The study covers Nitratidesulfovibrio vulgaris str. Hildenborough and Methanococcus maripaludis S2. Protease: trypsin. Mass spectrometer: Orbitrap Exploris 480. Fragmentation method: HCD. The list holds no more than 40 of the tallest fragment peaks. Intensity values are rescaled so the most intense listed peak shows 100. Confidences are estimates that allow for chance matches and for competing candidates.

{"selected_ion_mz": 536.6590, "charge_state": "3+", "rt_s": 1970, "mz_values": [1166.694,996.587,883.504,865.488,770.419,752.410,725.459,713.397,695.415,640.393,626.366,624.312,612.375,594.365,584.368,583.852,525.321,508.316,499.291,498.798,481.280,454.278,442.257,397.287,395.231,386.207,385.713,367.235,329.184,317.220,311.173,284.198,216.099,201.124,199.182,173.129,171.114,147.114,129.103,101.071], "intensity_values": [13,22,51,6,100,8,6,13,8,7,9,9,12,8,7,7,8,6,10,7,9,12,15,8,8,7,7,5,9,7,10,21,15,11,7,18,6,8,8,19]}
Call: LSQLGLLLGSTAHGIK (99%)
Modified residues: none; Explained intensity: 91%; Protein match: histidine kinase (DVU_0258, Q72FF6)
Fragment annotation: y1 (147.114), y3 (317.220), y4 (454.278), y5 (525.321), y6 (626.366), y7 (713.397), y8 (770.419), y8 2+ (385.713), y9 (883.504), y9 2+ (442.257), y10 (996.587), y10 2+ (498.798), y12 (1166.694), y12 2+ (583.852), y13 2+ (640.393), b2 (201.124), b3 (329.184), b5 (499.291), b6 (612.375), b7 (725.459), y1-H2O (129.103), y8-H2O (752.410), y9-H2O (865.488), y14-H2O 2+ (695.415), b3-H2O (311.173), b5-H2O (481.280), b6-H2O (594.365), a2 (173.129), internal LG (171.114), internal SQ (216.099), internal LGL (284.198), internal SQLG (386.207), Q immonium (101.071)